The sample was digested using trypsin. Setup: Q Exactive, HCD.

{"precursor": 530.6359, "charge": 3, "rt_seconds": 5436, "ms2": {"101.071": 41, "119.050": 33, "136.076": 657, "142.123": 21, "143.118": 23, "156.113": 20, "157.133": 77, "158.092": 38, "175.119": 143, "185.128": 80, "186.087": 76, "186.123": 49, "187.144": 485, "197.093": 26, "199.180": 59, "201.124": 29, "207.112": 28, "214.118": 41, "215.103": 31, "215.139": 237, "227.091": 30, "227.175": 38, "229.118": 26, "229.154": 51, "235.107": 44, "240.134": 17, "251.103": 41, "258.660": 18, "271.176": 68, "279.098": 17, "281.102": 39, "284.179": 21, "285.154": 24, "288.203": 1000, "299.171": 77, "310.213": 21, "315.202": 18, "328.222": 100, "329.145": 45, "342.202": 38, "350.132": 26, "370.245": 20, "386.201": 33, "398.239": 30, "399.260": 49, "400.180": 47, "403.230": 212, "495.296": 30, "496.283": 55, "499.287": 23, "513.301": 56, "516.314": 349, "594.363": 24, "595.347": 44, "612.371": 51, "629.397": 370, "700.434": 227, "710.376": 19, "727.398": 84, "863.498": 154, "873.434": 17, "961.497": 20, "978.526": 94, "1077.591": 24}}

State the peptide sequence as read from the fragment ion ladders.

The precursor's neutral mass is 1588.886 Da, given m/z 530.6359 and charge 3+.

In the y series, reading runs from the C-terminus and begins at water plus a proton (19.018):
y1 175.119: +156.101 = R
y2 288.203: +113.084 = L/I
y3 403.230: +115.027 = D
y4 516.314: +113.084 = L/I
y5 629.397: +113.083 = L/I
y6 700.434: +71.037 = A
y7 863.498: +163.064 = Y
y8 978.526: +115.028 = D
y9 1077.591: +99.065 = V
MH+ - last y ion: 512.30 = a gap that this step does not resolve

b ions, from the N-terminus, starting at a proton (1.007):
b2 215.139: +214.132 = possibly L/I + T (order not shown)
b3 328.222: +113.083 = L/I
b4 399.260: +71.038 = A
b5 513.301: +114.041 = N
b6 612.371: +99.070 = V
b7 727.398: +115.027 = D
b9 961.497: +234.099 = possibly A + Y, or F + S, or H + P (order not shown)

So far the sequence reads (214.132 Da)LANVDYALLDLR, with masses in place of the unread parts. Mass does not tell L from I, so L stands for either.

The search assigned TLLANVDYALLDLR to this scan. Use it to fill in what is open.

214.132: TL, 214.132 by calculation
Total: 1588.882 Da calculated, 1588.886 Da from the precursor.

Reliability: secure, 99%
Peak identities:
- y1, 175.119
- y2, 288.203
- y3, 403.230
- y4, 516.314
- y4^2, 258.660
- y5, 629.397
- y5^2, 315.202
- y6, 700.434
- y7, 863.498
- y8, 978.526
- y9, 1077.591
- b2, 215.139
- b3, 328.222
- b4, 399.260
- b5, 513.301
- b6, 612.371
- b7, 727.398
- b9, 961.497
- y1-NH3, 158.092
- y2-NH3, 271.176
- y3-NH3, 386.201
- y4-NH3, 499.287
- b3-H2O, 310.213
- b5-H2O, 495.296
- b6-H2O, 594.363
- b6-NH3, 595.347
- b7-NH3, 710.376
- b8-NH3, 873.434
- a2, 187.144
- LA-CO internal, 157.133
- LA internal, 185.128
- AN internal, 186.087
- NV-CO internal, 186.123
- LL-CO internal, 199.180
- LD-CO internal, 201.124
- YA-CO internal, 207.112
- NV internal, 214.118
- VD internal, 215.103
- LL internal, 227.175
- LD internal, 229.118
- YA internal, 235.107
- DY-CO internal, 251.103
- DY internal, 279.098
- ANV internal, 285.154
- LAN internal, 299.171
- NVD internal, 329.145
- LLD internal, 342.202
- DYA internal, 350.132
- LANV internal, 398.239
- ANVD internal, 400.180
- immonium Y, 136.076